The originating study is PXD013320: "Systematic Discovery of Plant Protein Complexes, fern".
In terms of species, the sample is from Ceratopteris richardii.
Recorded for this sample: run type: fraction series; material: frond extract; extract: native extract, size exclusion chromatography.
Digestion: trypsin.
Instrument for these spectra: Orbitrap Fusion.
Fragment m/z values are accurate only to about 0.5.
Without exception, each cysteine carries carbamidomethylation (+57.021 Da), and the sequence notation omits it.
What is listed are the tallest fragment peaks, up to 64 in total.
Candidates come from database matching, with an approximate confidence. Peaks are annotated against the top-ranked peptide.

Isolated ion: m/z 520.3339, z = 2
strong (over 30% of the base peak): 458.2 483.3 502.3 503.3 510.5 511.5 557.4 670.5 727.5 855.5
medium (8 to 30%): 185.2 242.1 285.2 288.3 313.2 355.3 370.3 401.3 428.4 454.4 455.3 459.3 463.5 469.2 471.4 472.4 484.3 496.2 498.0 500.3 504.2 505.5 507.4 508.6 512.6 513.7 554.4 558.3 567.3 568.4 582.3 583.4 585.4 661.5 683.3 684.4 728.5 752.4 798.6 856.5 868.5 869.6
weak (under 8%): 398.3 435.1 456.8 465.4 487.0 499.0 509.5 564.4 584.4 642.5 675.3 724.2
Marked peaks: {"288.3": "y2", "401.3": "y3", "458.2": "y4", "557.4": "y5", "670.5": "y6", "727.5": "y7", "798.6": "y8", "855.5": "y9", "428.4": "y9++", "185.2": "b2", "242.1": "b3", "313.2": "b4", "370.3": "b5", "483.3": "b6", "582.3": "b7", "752.4": "b9", "465.4": "b6-H2O", "564.4": "b7-H2O", "285.2": "a4", "511.5": "precursor-H2O++", "459.3": "y4 isotope", "484.3": "b6 isotope", "558.3": "y5 isotope", "583.4": "b7 isotope", "728.5": "y7 isotope", "856.5": "y9 isotope"}
Likeliest peptide: LAGAGIVGILR
P(correct): 99%
Close rivals: none
Mods: none
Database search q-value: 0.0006
Source protein: Phosphotransferase (KP509_23G007200, A0A8T2RWN8)
Location: 471-481
Stretches of unproven order: L1-A2, L10-R11